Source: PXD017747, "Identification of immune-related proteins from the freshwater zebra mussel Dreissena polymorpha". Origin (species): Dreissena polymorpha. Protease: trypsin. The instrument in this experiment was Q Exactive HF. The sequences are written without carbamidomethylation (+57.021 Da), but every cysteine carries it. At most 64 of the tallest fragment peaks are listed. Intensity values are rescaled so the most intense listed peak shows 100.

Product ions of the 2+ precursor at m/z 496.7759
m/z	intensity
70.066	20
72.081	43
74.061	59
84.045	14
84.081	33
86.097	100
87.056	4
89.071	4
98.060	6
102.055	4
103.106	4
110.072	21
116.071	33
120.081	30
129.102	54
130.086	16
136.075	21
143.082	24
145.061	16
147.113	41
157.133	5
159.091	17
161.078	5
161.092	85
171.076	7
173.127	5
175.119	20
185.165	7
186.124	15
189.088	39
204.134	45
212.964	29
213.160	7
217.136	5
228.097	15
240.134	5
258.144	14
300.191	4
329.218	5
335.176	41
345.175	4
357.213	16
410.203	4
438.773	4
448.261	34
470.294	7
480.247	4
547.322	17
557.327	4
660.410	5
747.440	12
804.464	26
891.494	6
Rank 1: TSGSLVLMGK
Reliability: near certain
Mass error: +0.0 ppm
Bonds covered: 9 of 9
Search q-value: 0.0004
Residues the ladder does not order: none
What each peak is:
70.066	20	unknown
72.081	43	imm(V)
74.061	59	a1
84.045	14	unknown
84.081	33	imm(K-NH3)
86.097	100	imm(L/I)
87.056	4	unknown
89.071	4	unknown
98.060	6	unknown
102.055	4	unknown
103.106	4	unknown
110.072	21	unknown
116.071	33	unknown
120.081	30	unknown
129.102	54	y1-H2O
130.086	16	y1-NH3
136.075	21	unknown
143.082	24	unknown
145.061	16	int. SG
147.113	41	y1
157.133	5	unknown
159.091	17	unknown
161.078	5	unknown
161.092	85	a2
171.076	7	b2-H2O
173.127	5	unknown
175.119	20	unknown
185.165	7	int. LV-CO
186.124	15	y2-H2O
189.088	39	b2
204.134	45	y2
212.964	29	unknown
213.160	7	int. LV
217.136	5	unknown
228.097	15	b3-H2O
240.134	5	int. GSL-H2O
258.144	14	int. GSL
300.191	4	int. SLV
329.218	5	unknown
335.176	41	y3
345.175	4	int. SGSL
357.213	16	int. GSLV
410.203	4	unknown
438.773	4	unknown
448.261	34	y4
470.294	7	unknown
480.247	4	unknown
547.322	17	y5
557.327	4	unknown
660.410	5	y6
747.440	12	y7
804.464	26	y8
891.494	6	y9